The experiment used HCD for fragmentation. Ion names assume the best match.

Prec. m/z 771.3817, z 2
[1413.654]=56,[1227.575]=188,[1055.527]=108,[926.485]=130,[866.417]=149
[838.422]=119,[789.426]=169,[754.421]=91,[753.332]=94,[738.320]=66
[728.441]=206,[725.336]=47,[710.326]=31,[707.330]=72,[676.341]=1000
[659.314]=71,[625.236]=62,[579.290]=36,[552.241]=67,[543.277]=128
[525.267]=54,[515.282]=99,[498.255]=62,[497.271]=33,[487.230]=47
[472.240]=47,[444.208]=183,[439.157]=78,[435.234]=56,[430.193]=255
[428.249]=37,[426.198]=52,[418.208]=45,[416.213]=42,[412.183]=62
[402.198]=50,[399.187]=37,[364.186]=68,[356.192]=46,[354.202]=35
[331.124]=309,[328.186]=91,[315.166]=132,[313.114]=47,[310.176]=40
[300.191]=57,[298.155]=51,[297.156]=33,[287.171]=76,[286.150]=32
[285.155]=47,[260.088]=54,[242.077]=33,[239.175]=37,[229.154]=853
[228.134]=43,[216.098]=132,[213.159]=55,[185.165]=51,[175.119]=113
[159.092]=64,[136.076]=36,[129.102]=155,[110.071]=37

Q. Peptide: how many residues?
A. 13 residues in total.

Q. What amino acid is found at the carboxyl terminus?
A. Arginine, written R.

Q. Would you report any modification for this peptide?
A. None.

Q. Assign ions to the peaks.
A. 175.119 (y1) | 435.234 (y3) | 579.290 (y5) | 676.341 (y6) | 789.426 (y7) | 926.485 (y8) | 1055.527 (y9) | 1227.575 (y11) | 1413.654 (y12) | 707.330 (y12++) | 487.230 (b4) | 753.332 (b6) | 866.417 (b7) | 418.208 (y3-NH3) | 659.314 (y6-NH3) | 298.155 (b2-NH3) | 725.336 (a6) | 838.422 (a7) | 439.157 (GDEH internal) | 110.071 (immonium H) | 136.076 (immonium Y) | 159.092 (immonium W)

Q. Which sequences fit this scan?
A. KWGDEHIPGSPYR
P(correct): 0.99